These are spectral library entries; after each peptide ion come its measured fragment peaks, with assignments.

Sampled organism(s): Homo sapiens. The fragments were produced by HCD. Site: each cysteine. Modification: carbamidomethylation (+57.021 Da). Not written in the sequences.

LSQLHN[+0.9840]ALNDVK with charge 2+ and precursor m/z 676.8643
110.072 : 44 imm. H
120.081 : 37
129.067 : 6
129.103 : 89 y1-H2O
130.087 : 59 y1-NH3
130.095 : 5
136.076 : 11
147.114 : 75 y1
155.081 : 7
156.078 : 7
168.782 : 6
173.129 : 9 a2
175.120 : 12
178.134 : 13
183.115 : 8 b2-H2O
201.125 : 30 b2
216.098 : 14 internal SQ
228.134 : 10 internal LN
229.118 : 11
244.094 : 9
246.183 : 90 y2
251.152 : 13 internal LH
252.109 : 9
311.172 : 32 b3-H2O
329.149 : 9 internal NDV
329.184 : 42 b3
343.164 : 17 internal LND
366.178 : 8 internal LHN[+0.9840]
414.203 : 11 internal N[+0.9840]ALN
456.236 : 11 y8++
475.254 : 15 y4
502.501 : 9
529.226 : 15
551.334 : 13 a5
565.268 : 10
579.333 : 17 b5
588.335 : 14 y5
659.385 : 63 y6
660.378 : 16
666.288 : 30
694.353 : 14 b6
765.392 : 36 b7
774.403 : 100 y7
775.391 : 16
832.456 : 11
878.475 : 12 b8
903.196 : 12
911.463 : 69 y8
951.662 : 11
1107.546 : 63 b10
Confidence: 0.99

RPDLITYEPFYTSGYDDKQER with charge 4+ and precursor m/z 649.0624
120.082 : 14 imm. F
129.103 : 9
136.076 : 73 imm. Y
175.120 : 12 y1
217.135 : 30 internal PF-CO
237.125 : 12 internal TY-CO
244.166 : 13
245.129 : 26 internal PF
265.119 : 14 internal TY
281.161 : 8
283.145 : 6
293.115 : 9 internal YE
338.177 : 5 y5++
339.702 : 7 b6-H2O++
348.707 : 7 b6++
369.189 : 12 b3
408.193 : 7 internal PFY
421.235 : 6 b7-H2O++
422.718 : 5
432.222 : 5 y3
456.777 : 6
457.280 : 9
482.275 : 23 b4
500.357 : 5
505.732 : 6 y8++
506.235 : 6 y8++ isotope
522.745 : 8
535.913 : 39 y13+++
543.298 : 5
549.248 : 18 y9++
560.320 : 15 y4
567.364 : 5 a5
595.359 : 26 b5
599.772 : 30 y10++
600.791 : 29
628.417 : 9
639.846 : 8
652.386 : 7
675.343 : 10 y5
678.396 : 35 b6-H2O
681.305 : 44 y11++
696.408 : 45 b6
728.395 : 5
754.840 : 27 y12++
765.477 : 6
790.370 : 11 y6
794.363 : 8 y13-H2O++
795.352 : 6
803.366 : 100 y13++
828.431 : 11
831.474 : 7
844.425 : 15
858.876 : 10 y14-H2O++
859.485 : 37
860.477 : 16
868.391 : 7
953.437 : 6 y7
957.421 : 6
960.518 : 10 a8
988.513 : 49 b8
1010.455 : 16 y8
1097.488 : 21 y9
1198.537 : 20 y10
1361.611 : 13 y11
Confidence: 0.99